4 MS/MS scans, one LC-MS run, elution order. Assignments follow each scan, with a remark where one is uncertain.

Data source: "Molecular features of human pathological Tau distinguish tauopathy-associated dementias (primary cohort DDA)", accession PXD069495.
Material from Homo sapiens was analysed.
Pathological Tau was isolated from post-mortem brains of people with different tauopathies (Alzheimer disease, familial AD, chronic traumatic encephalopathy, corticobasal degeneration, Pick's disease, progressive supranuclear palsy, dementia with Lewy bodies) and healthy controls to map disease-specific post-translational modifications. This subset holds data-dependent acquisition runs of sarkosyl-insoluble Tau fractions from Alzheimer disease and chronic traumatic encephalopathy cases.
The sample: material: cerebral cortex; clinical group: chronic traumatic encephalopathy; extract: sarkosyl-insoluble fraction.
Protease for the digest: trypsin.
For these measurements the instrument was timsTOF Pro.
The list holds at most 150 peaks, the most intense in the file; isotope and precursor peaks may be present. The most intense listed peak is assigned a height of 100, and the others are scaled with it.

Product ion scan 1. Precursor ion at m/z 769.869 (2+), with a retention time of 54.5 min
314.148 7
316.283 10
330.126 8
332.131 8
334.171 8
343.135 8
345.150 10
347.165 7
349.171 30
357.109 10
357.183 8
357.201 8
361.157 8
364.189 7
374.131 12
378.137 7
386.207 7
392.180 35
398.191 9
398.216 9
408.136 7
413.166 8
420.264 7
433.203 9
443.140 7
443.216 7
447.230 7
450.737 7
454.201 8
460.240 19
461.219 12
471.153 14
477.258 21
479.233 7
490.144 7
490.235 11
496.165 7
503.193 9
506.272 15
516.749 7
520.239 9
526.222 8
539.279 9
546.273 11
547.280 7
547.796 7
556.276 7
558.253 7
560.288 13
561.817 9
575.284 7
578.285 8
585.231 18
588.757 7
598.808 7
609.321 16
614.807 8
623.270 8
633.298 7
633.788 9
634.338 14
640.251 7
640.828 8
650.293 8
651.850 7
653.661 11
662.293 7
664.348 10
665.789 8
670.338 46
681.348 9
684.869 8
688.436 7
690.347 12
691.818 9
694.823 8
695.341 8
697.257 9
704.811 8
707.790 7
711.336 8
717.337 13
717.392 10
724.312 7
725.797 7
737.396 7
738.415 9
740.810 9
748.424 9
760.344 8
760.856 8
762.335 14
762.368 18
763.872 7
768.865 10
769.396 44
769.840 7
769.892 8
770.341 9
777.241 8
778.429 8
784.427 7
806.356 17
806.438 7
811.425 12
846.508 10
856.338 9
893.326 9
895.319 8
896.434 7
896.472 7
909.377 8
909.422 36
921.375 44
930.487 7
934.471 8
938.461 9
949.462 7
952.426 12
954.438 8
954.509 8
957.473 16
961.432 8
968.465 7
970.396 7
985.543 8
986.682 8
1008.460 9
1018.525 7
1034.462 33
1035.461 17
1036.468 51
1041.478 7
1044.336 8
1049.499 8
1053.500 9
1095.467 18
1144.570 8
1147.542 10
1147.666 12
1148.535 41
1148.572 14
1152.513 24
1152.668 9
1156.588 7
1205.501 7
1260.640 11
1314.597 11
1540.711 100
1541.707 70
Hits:
#1 YDLILDEQAEDSK, probable
Elemental formula: C66H103N15O27 | Source protein: Peptidyl-prolyl cis-trans isomerase-like 4 (PPIL4, Q8WUA2) | Position in protein: 363-375
Peaks accounted for:
y3: 349.171
y7: 806.356
y8: 921.375
y9: 1034.462
y10: 1147.542
y11: 1260.640
b3: 392.180
a3: 364.189
parent-H2O++: 760.856
y9 isotope: 1035.461

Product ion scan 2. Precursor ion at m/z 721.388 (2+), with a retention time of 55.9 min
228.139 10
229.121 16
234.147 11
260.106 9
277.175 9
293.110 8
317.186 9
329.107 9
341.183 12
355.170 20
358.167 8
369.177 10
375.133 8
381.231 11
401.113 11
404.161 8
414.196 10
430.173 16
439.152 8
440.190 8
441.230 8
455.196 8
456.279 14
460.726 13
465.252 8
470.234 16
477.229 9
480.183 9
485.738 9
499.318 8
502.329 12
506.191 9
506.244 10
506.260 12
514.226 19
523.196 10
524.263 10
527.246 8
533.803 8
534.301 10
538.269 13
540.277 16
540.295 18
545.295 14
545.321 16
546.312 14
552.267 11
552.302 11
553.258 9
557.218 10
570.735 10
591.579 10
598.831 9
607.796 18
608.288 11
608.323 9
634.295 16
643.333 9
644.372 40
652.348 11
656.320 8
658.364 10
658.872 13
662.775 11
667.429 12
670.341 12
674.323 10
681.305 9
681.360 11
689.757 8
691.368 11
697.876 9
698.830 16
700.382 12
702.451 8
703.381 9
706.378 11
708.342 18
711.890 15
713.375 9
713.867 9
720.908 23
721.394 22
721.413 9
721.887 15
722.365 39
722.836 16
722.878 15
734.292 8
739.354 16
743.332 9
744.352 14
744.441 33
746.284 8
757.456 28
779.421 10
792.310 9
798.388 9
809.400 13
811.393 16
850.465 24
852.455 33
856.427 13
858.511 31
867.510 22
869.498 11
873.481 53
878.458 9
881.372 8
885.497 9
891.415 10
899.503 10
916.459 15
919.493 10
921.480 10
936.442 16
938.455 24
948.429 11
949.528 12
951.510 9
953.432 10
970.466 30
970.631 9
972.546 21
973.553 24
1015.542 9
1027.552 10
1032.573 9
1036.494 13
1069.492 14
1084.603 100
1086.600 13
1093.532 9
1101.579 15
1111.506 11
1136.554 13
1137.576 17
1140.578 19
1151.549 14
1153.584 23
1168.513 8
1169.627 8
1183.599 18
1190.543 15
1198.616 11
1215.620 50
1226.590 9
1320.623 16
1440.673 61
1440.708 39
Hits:
#1 VEEPETLVELQR, probable
Elemental formula: C62H104N16O23 | Source protein: ATP synthase mitochondrial F1 complex assembly factor 2 (ATPAF2, Q8N5M1) | Position in protein: 144-155
Peaks accounted for:
y4: 545.295
y5: 644.372
y6: 757.456
y7: 858.511
y9: 1084.603
b2: 229.121
b3: 358.167
b7: 798.388
y9-H2O++: 533.803
y9-NH3++: 534.301

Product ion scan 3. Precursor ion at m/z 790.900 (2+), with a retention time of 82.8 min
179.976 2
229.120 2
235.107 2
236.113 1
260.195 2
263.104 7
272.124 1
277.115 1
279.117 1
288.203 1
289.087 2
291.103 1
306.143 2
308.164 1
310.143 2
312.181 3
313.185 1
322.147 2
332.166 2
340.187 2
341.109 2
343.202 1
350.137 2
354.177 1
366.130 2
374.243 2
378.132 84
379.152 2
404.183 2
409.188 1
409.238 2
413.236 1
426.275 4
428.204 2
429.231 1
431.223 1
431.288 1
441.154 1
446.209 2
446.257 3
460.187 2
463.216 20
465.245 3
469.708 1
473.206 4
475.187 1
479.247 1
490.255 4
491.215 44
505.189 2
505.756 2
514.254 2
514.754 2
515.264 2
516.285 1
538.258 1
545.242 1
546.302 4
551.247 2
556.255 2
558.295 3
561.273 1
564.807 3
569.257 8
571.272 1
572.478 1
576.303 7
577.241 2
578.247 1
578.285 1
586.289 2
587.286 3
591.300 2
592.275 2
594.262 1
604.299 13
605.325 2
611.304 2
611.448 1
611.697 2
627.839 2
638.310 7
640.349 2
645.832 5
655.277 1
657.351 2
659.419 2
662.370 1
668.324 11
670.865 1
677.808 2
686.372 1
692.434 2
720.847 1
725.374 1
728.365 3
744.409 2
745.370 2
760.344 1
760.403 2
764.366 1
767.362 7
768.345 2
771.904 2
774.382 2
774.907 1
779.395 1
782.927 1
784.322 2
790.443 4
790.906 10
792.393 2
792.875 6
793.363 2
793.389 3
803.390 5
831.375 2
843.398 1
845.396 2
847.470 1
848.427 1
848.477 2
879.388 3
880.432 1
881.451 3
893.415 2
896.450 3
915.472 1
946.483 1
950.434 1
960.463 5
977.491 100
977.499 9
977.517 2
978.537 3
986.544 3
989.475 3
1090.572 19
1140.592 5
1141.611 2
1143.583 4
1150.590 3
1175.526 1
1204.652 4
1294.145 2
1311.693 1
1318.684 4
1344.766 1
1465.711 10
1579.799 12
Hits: no peptide assigned

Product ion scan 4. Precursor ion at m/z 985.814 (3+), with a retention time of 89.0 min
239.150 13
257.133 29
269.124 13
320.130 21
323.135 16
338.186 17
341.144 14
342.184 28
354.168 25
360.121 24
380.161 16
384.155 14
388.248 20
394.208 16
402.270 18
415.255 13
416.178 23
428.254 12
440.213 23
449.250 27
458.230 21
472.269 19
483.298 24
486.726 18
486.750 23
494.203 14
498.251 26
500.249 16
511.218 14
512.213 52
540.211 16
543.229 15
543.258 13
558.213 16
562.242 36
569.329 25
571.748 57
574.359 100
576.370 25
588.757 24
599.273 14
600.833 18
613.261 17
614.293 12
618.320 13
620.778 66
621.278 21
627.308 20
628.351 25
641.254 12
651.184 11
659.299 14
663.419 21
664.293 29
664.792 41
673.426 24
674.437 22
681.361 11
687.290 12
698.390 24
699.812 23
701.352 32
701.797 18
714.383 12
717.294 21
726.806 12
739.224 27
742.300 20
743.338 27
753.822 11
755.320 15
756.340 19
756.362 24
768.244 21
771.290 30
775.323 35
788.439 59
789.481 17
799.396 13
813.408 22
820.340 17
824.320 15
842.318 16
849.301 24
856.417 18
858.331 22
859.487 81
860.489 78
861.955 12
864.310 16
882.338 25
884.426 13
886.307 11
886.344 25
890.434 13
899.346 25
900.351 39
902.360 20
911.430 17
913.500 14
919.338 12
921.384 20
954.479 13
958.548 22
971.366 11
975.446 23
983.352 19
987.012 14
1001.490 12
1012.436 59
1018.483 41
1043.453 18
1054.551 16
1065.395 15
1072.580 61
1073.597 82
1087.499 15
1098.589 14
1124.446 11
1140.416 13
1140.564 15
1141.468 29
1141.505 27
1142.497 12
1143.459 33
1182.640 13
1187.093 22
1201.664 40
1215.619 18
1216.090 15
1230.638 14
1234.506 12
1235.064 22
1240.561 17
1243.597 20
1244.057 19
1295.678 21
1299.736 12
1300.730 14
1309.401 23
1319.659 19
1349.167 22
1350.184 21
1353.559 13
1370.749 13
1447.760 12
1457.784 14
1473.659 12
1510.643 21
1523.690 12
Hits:
#1 [Acetyl]-SEPGGGGGEDGSAGLEVSAVQNVADVSVLQK, probable
Elemental formula: C122H199N35O50 | Source protein: Cytoplasmic dynein 1 heavy chain 1 (DYNC1H1, Q14204) | Position in protein: 2-32
Peaks accounted for:
y3: 388.248
y5: 574.359
y6: 673.426
y7: 788.439
y8: 859.487
y9: 958.548
y10: 1072.580
y11++: 600.833
y12: 1299.736
y13: 1370.749
y14: 1457.784
y26++: 1243.597
y29++: 1349.167
b8: 641.254
y11-H2O: 1182.640
y8 isotope: 860.489
y12 isotope: 1300.730